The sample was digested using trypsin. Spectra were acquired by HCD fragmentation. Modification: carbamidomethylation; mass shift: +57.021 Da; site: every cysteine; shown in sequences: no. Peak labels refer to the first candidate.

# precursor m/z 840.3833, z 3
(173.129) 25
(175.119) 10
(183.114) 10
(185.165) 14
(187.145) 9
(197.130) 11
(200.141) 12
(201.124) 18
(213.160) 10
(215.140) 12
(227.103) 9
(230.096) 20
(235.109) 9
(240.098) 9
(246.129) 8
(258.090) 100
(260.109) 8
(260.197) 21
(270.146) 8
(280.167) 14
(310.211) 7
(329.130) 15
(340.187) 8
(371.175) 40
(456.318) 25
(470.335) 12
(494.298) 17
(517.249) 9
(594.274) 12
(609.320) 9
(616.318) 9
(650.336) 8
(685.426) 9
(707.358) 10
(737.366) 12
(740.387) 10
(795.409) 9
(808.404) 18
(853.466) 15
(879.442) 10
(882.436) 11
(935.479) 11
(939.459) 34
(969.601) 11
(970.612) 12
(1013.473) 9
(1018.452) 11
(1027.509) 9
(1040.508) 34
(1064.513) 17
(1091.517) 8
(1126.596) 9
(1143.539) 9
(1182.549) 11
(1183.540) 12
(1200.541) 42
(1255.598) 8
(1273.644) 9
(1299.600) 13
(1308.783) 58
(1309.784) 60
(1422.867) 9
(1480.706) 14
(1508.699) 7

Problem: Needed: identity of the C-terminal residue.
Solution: Residue: lysine (K).

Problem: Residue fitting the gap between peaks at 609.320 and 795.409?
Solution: Delta = 186.089; match: tryptophan (W) (residue mass 186.079).

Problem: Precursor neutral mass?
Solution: Using (m/z − 1.00728) × 3, the mass is 2518.128 Da.

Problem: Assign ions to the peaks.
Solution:
| m/z | ion |
|---|---|
| 1200.541 | y10 |
| 939.459 | y8 |
| 1040.508 | y9 |
| 260.197 | y2 |
| 494.298 | y4 |
| 329.130 | b3-18 |
| 1299.600 | y11 |
| 1018.452 | b10 |
| 882.436 | y7 |
| 616.318 | b6 |
| 609.320 | y5 |
| 517.249 | b5 |
| 795.409 | y6 |
| 260.109 | GMA internal |

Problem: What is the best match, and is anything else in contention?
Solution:
* VSCLGVTEDGMAVCTGSWDSFLK (0.99)

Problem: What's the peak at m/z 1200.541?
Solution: The signal at m/z 1200.541 is annotated y10: the last 10 residues (CTGSWDSFLK), charge 1+.